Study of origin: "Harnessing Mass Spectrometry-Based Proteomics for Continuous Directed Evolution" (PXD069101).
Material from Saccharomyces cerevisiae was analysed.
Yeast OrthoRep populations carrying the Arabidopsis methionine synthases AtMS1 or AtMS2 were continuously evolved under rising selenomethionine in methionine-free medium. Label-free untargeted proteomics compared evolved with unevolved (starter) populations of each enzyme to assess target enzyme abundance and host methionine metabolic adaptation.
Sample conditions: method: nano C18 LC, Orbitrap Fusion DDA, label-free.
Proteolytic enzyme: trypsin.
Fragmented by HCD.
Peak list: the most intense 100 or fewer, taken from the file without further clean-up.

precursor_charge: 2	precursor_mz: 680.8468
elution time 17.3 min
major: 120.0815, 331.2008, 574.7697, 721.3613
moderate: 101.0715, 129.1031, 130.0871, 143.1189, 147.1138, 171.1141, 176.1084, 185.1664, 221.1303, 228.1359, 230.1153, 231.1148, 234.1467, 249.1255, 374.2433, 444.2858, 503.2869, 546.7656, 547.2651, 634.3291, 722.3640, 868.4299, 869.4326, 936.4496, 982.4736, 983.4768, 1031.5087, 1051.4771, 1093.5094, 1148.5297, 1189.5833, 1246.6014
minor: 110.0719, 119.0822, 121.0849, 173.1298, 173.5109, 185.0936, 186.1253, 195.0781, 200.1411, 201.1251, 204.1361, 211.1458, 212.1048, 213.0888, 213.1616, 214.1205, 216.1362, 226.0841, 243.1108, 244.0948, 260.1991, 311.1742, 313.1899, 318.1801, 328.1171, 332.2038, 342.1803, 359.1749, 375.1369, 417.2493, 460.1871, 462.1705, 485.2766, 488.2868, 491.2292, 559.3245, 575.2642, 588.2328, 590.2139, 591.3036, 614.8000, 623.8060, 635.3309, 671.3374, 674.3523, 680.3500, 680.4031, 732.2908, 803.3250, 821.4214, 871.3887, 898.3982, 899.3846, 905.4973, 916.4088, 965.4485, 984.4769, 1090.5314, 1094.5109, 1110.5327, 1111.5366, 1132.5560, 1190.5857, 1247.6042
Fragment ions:
mz,ion
120.0815,immonium F
574.7697,y11²⁺
147.1138,y1
185.1664,a2
1148.5297,y11
129.1031,y1-H2O
1051.4771,y10
936.4496,y9
130.0871,y1-NH3
328.1171,int PDD
559.3245,y6
186.1253,y2-H2O
674.3523,y7
590.2139,int PDDFD
318.1801,y3
213.1616,b2
821.4214,y8
342.1803,int AVNG
488.2868,y5
417.2493,y4
204.1361,y2
121.0849,immonium F iso1
Potential peptides:
- VIPDDFDAAVNGK 0.99
Modified residues: none
Calculated monoisotopic mass: 1359.6670 Da
Error: +8.8 ppm
Share of listed intensity explained: 26%
Protein match: Eukaryotic translation initiation factor 2 subunit beta (SUI3, P09064)
Location: 24-36
Organism: Saccharomyces cerevisiae